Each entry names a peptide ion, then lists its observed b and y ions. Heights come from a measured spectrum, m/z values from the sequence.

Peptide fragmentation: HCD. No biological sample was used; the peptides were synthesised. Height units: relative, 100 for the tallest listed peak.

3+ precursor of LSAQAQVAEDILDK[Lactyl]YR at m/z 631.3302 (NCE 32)
175.12 22 y1+
201.12 28 b2+
272.16 7 b3+
338.18 9 y2+
400.22 14 b4+
471.26 6 b5+
538.30 26 y3+
562.29 2 y8++
599.31 13 b6+
653.33 64 y4+
698.38 26 b7+
766.41 100 y5+
769.42 8 b8+
879.49 2 y6+
898.46 5 b9+
994.52 13 y7+
1013.49 11 b10+
1123.56 15 y8+
1194.60 3 y9+
1293.67 2 y10+

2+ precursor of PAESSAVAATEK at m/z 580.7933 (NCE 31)
147.11 33 y1+
169.10 100 b2+
276.16 11 y2+
298.14 46 b3+
377.20 19 y3+
385.17 13 b4+
448.24 22 y4+
472.20 10 b5+
519.28 39 y5+
532.27 3 y11++
543.24 8 b6+
618.35 11 y6+
642.31 4 b7+
713.35 6 b8+
776.41 17 y8+
784.38 1 b9+
863.45 40 y9+
992.49 46 y10+
1063.53 56 y11+

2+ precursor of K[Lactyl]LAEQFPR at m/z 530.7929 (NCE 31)
175.12 31 y1+
272.17 20 y2+
274.15 1 y4++
314.21 19 b2+
321.68 1 b5++
385.24 18 b3+
419.24 6 y3+
430.73 1 y7++
547.30 13 y4+
642.35 1 b5+
676.34 15 y5+
747.38 100 y6+
789.41 1 b6+
860.46 23 y7+
886.47 2 b7+

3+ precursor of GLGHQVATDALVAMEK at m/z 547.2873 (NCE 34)
147.11 37 y1+
171.11 10 b2+
228.13 3 b3+
276.16 30 y2+
289.15 4 y5++
332.18 8 b7++
365.19 7 b4+
407.20 43 y3+
440.22 12 b9++
475.74 6 b10++
478.23 84 y4+
493.25 21 b5+
574.30 4 y11++
577.30 100 y5+
592.32 36 b6+
663.36 33 b7+
690.39 45 y6+
761.42 24 y7+
764.40 5 b8+
876.45 24 y8+
879.43 13 b9+
950.47 36 b10+
977.50 16 y9+
1048.53 3 y10+
1063.55 10 b11+

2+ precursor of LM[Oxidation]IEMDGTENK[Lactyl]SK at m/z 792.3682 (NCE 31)
147.11 85 y1+
234.14 23 y2+
261.13 100 b2+
374.21 37 b3+
418.21 7 y7++
434.26 18 y3+
503.25 27 b4+
548.30 29 y4+
634.29 3 b5+
662.31 15 y11++
677.35 12 y5+
719.32 10 b12++
778.39 10 y6+
835.42 54 y7+
950.44 47 y8+
1036.43 2 b9+
1081.48 76 y9+
1210.53 47 y10+
1323.61 72 y11+
1470.65 1 y12+

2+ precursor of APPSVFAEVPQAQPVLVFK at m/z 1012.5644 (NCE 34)
147.11 10 y1+
169.10 42 b2+
266.15 18 b3+
294.18 22 y2+
353.18 12 b4+
393.25 18 y3+
452.25 20 b5+
506.33 18 y4+
599.32 23 b6+
670.36 9 b7+
702.45 81 y6+
799.40 20 b8+
830.51 5 y7+
898.47 34 b9+
901.55 9 y8+
977.05 12 y18++
1029.61 4 y9+
1123.58 5 b11+
1126.66 100 y10+
1194.62 3 b12+
1225.73 18 y11+
1322.67 9 b13+
1354.77 12 y12+
1425.81 16 y13+
1572.88 16 y14+
1758.98 3 y16+
1856.03 10 y17+

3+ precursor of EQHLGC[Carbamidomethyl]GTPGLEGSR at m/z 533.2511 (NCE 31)
175.12 42 y1+
198.09 1 b3++
254.63 1 b4++
258.11 3 b2+
262.15 8 y2+
281.15 2 y5++
319.17 28 y3+
358.19 100 y7++
395.17 20 b3+
437.22 1 y9++
448.22 22 y4+
508.25 9 b4+
519.23 1 b10++
561.30 14 y5+
565.27 6 b5+
618.32 52 y6+
715.37 95 y7+
725.30 6 b6+
782.33 10 b7+
816.42 1 y8+
873.44 2 y9+
883.37 8 b8+
980.43 2 b9+
1037.45 2 b10+

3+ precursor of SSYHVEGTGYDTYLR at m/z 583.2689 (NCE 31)
175.07 6 b2+
175.12 68 y1+
276.66 3 y4++
288.20 19 y2+
380.67 2 b7++
451.27 31 y3+
459.70 3 b9++
475.19 20 b4+
552.31 73 y4+
574.26 18 b5+
667.34 100 y5+
703.30 17 b6+
760.33 16 b7+
787.34 3 b14++
830.40 13 y6+
887.43 18 y7+
918.40 29 b9+
988.47 1 y8+
1045.49 6 y9+
1081.46 7 b10+
1196.49 3 b11+
1297.53 1 b12+

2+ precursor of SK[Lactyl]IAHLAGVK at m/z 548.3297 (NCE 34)
147.11 33 y1+
244.17 3 y5++
246.18 5 y2+
288.16 100 b2+
303.20 11 y3+
312.70 3 y6++
348.21 3 y7++
361.71 1 b6++
374.24 26 y4+
397.23 1 b7++
401.24 17 b3+
404.76 6 y8++
425.74 4 b8++
472.28 3 b4+
487.32 22 y5+
504.81 12 y9++
609.34 13 b5+
624.38 31 y6+
695.42 80 y7+
722.42 11 b6+
793.46 8 b7+
808.50 76 y8+
850.48 19 b8+
949.55 8 b9+

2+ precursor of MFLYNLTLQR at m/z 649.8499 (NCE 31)
175.12 24 y1+
279.12 97 b2+
303.18 9 y2+
372.72 1 y6++
392.20 29 b3+
416.26 14 y3+
454.25 1 y7++
517.31 40 y4+
555.26 2 b4+
630.39 29 y5+
669.31 1 b5+
744.44 74 y6+
782.39 3 b6+
907.50 100 y7+
996.52 1 b8+
1020.58 71 y8+
1167.65 13 y9+

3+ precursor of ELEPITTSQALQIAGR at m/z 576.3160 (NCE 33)
175.12 21 y1+
232.14 20 y2+
243.13 24 b2+
303.18 50 y3+
372.18 11 b3+
416.26 77 y4+
544.32 100 y5+
582.31 6 b5+
657.40 69 y6+
683.36 4 b6+
728.44 61 y7+
784.41 5 b7+
856.50 21 y8+
871.44 4 b8+
943.53 21 y9+
999.50 3 b9+
1044.58 12 y10+
1070.54 5 b10+
1145.63 27 y11+
1258.71 6 y12+